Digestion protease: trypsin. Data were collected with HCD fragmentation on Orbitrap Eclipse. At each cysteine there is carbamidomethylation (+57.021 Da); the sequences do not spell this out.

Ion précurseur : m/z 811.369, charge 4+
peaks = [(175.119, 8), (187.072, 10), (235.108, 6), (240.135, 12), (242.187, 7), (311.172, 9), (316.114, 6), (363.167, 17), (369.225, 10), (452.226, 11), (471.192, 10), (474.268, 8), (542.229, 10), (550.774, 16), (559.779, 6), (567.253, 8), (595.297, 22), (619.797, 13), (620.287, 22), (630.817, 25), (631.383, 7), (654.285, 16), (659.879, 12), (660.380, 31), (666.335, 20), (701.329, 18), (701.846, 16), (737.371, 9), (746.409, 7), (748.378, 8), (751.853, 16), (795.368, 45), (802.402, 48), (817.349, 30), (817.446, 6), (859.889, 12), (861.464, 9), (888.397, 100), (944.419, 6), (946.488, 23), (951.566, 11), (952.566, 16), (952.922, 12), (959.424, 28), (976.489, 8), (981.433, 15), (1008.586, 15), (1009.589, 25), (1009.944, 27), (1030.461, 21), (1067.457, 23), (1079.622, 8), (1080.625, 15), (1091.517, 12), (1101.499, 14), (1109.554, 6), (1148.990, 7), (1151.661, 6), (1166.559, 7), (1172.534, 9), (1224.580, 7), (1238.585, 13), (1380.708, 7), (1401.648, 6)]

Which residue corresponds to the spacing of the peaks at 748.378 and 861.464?
The observed gap, 113.086, agrees with the residue mass of leucine or isoleucine (L/I), 113.084.

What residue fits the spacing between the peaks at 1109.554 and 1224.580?
The separation is 115.026, consistent with aspartate (D) at residue mass 115.027.

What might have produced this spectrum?
LKELFDAEYDGGEGESTYFDDLKGEMQR [confident, 99%]

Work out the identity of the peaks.
y1 175.119
y5 620.287
y6 748.378
y7 861.464
y8 976.489
y9 1091.517
y10 1238.585
y10²⁺ 619.797
y11 1401.648
y11²⁺ 701.329
y12²⁺ 751.853
y13²⁺ 795.368
y14²⁺ 859.889
y15²⁺ 888.397
y16²⁺ 952.922
y17²⁺ 981.433
y18²⁺ 1009.944
y19²⁺ 1067.457
y20²⁺ 1148.990
b2 242.187
b5 631.383
b6 746.409
b7 817.446
b8 946.488
b9 1109.554
b10 1224.580
DA internal 187.072
DAE internal 316.114
Probably co-isolated: YAQPATATAATAAAAAAAAYSDGYGR/3 at m/z 811.39, with b2 235.108, b3 363.167, y4 452.226, y5 567.253, y6 654.285, y7 817.349, y9 959.424, y10 1030.461, y11 1101.499, y12 1172.534